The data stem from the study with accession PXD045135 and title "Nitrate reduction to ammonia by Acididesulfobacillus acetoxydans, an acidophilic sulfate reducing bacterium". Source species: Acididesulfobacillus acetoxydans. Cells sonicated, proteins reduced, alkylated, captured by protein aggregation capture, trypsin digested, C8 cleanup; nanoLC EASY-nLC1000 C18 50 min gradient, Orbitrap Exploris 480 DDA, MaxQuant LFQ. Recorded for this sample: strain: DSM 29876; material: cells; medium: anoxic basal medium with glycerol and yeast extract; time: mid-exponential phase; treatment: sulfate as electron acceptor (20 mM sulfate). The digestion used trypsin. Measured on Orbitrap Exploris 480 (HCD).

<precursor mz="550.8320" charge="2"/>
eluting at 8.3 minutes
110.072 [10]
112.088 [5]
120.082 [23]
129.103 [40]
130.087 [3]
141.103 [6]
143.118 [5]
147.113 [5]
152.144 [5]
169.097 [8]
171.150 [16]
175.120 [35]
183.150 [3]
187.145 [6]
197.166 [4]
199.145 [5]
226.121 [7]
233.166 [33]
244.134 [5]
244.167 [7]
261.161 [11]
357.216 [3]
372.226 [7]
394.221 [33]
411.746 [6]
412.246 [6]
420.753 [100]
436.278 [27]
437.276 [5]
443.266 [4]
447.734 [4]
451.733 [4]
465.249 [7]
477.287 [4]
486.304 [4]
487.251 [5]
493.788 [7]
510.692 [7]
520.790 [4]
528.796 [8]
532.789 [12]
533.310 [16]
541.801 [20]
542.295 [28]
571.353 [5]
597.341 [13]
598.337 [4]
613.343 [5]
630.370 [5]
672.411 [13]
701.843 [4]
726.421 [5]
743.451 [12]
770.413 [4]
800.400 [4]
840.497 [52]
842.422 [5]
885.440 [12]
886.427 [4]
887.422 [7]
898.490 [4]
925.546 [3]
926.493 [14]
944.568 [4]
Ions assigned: 420.753 y8^2, 840.497 y8, 129.103 y1-H2O, 233.166 a2, 120.082 F immonium, 672.411 y6, 597.341 int PATKAQ, 743.451 y7, 261.161 b2, 372.226 y3, 244.167 y2, 412.246 y8-NH3^2, 411.746 y8-H2O^2, 147.113 y1, 571.353 y5, 726.421 y7-NH3, 443.266 y4, 130.087 y1-NH3
Likeliest peptide: FLPATKAQPK - 0.99
Error: +9.5 ppm
Share of listed intensity explained: 47%
Bond coverage: 8 of 9
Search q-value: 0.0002
Taxon: Acididesulfobacillus acetoxydans
Observed mass: 1099.649 Da
Stretches of unproven order: F1-L2